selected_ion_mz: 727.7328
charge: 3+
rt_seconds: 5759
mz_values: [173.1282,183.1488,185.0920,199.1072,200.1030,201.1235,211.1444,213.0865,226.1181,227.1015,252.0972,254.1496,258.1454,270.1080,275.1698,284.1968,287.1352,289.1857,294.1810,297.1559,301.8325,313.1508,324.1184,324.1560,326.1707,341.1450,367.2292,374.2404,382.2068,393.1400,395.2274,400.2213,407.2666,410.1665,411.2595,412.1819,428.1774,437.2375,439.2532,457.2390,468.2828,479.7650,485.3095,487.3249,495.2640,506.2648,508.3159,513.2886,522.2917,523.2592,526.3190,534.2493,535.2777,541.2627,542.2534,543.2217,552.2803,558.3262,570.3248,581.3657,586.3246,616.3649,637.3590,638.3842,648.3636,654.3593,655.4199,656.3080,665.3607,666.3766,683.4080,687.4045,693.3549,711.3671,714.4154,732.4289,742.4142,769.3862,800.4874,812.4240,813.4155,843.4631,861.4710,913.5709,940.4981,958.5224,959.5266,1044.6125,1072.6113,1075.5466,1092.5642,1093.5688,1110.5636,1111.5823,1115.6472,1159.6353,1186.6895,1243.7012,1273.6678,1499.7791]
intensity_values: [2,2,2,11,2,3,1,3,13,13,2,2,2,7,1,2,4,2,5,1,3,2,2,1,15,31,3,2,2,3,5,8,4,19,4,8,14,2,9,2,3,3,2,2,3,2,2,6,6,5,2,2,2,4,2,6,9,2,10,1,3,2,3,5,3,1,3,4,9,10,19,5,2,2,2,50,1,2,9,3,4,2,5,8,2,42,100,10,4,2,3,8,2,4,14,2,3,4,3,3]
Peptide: LSAQLGLPQDSLPEPIDIFK
Assignment confidence: 99%
Also possible: none in contention
Modifications: none | Chemical formula: C100H161N23O31 | Calculated monoisotopic mass: 2180.1729 Da | Precursor error: +1.7 ppm | Share of listed intensity explained: 36% | Bonds covered: 11 of 19 | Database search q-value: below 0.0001 | From protein: Protein kinase domain-containing protein (SMACR_02970, A0A8S9A330) | Residues: 194-213 | Taxon: Sordaria macrospora
Annotation: 173.1282 -> a2, 201.1235 -> b2, 254.1496 -> b3-H2O, 284.1968 -> internal LGL, 287.1352 -> internal SAQ, 294.1810 -> y2, 324.1560 -> internal PEP, 326.1707 -> internal PID, 382.2068 -> b4-H2O, 400.2213 -> b4, 407.2666 -> y3, 428.1774 -> internal PQDS, 437.2375 -> internal LPEP, 439.2532 -> internal PIDI, 479.7650 -> y8++, 522.2917 -> y4, 541.2627 -> internal PQDSL, 570.3248 -> b6, 586.3246 -> internal PIDIF, 666.3766 -> b7-NH3, 683.4080 -> b7, 714.4154 -> y6-H2O, 732.4289 -> y6, 843.4631 -> y7-H2O, 861.4710 -> y7, 958.5224 -> y8, 1092.5642 -> b11-H2O, 1273.6678 -> y11
Likely co-fragmented peptide: DPGAAMILAELVQK, 2+, precursor 728.40. Ions: 213.0865 -> b2, 270.1080 -> b3, 275.1698 -> y2, 341.1450 -> b4, 374.2404 -> y3, 412.1819 -> b5, 487.3249 -> y4, 543.2217 -> b6, 616.3649 -> y5, 656.3080 -> b7, 687.4045 -> y6, 769.3862 -> b8, 800.4874 -> y7, 913.5709 -> y8, 1044.6125 -> y9, 1115.6472 -> y10, 1186.6895 -> y11, 1243.7012 -> y12

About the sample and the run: organism=Sordaria macrospora. The sample: strain: R19027 (wild type); genotype: wild type; genome: PRJNA391581; material: mycelium; time: 7 days; medium: BMM liquid medium; method: trypsin digestion, pH 8. Proteins were subjected to digestion with trypsin.